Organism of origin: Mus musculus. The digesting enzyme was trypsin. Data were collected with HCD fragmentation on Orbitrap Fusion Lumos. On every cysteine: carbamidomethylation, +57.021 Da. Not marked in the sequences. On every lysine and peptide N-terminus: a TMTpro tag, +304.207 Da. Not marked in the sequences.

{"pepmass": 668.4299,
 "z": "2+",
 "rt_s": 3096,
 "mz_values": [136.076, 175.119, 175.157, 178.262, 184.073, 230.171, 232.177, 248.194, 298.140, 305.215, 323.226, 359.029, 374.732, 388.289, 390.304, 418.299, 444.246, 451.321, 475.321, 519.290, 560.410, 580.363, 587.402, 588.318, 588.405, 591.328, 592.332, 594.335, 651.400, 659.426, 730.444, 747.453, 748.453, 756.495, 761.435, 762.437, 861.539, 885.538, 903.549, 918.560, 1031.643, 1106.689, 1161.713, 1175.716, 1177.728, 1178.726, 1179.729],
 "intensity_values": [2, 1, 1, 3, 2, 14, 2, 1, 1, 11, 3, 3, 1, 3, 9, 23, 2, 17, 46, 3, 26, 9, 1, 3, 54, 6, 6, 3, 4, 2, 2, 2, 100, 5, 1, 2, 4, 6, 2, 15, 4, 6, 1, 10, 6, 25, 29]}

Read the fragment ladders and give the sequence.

Precursor m/z 668.4299, charge 2+, neutral mass 1334.845 Da.

y series (read from the C-terminus; start 19.018, water plus a proton):
y1 451.321: +432.303 = K(+304.21)
y2 580.363: +129.042 = E
y3 651.400: +71.037 = A
y4 748.453: +97.053 = P
y5 861.539: +113.086 = L/I
y6 918.560: +57.021 = G
Final y -> MH+: 417.29 = L/I with the terminal +304.21

b ladder from the N-terminus, baseline proton = 1.007:
b1 418.299: +417.292 = L/I with the terminal +304.21
b2 475.321: +57.022 = G
b3 588.405: +113.084 = L/I
b5 756.495: +168.090 = possibly A + P
b6 885.538: +129.043 = E
How far from the last b ion to MH+ minus water? 432.30 = K(+304.21)

For the matched peptide, LGIPAEK, the calculated mass is 1334.842 Da. The mass differences alone cannot distinguish L from I.

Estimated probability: 99%
Identified fragments:
  451.321 y1
  580.363 y2
  651.400 y3
  748.453 y4
  374.732 y4++
  861.539 y5
  918.560 y6
  418.299 b1
  475.321 b2
  588.405 b3
  756.495 b5
  885.538 b6
  730.444 y4-H2O
  390.304 a1
  560.410 a3
  659.426 precursor-H2O++
  298.140 int(PAE)
  305.215 cleaved tag